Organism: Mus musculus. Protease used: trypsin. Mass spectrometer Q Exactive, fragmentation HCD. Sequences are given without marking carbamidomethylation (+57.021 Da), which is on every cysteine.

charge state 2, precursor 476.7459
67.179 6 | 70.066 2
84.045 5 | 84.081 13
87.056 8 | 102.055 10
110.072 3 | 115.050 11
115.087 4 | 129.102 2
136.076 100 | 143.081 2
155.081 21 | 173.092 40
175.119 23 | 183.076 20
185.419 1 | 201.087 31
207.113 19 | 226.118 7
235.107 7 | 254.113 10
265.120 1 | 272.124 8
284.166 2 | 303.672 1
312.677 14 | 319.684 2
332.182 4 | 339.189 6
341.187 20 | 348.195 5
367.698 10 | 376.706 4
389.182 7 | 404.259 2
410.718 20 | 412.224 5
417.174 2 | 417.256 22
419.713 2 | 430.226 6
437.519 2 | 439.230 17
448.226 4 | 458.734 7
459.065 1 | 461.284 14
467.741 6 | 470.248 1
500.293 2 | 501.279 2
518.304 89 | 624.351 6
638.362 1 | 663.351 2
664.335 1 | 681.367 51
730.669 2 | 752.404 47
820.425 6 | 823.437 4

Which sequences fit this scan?
EAAYTK[GG]R
Reliability: 99%

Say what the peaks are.
mz,ion
84.045,imm(E-H2O)
102.055,a1
115.087,int AA-CO
136.076,imm(Y)
143.081,int AA
173.092,a2
175.119,y1
183.076,b2-H2O
201.087,b2
207.113,int AY-CO
235.107,int AY
254.113,b3-H2O
265.120,int YT
272.124,b3
332.182,y4-H2O(2+)
341.187,y4(2+)
367.698,y5-H2O(2+)
376.706,y5(2+)
412.224,y6(2+)
417.174,b4-H2O
417.256,y2
467.741,prec-H2O(2+)
500.293,y3-H2O
501.279,y3-NH3
518.304,y3
663.351,y4-H2O
664.335,y4-NH3
681.367,y4
752.404,y5
823.437,y6

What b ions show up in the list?
b2 and b3.

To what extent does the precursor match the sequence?
We calculate m/z 476.7460, so the error is -0.2 ppm.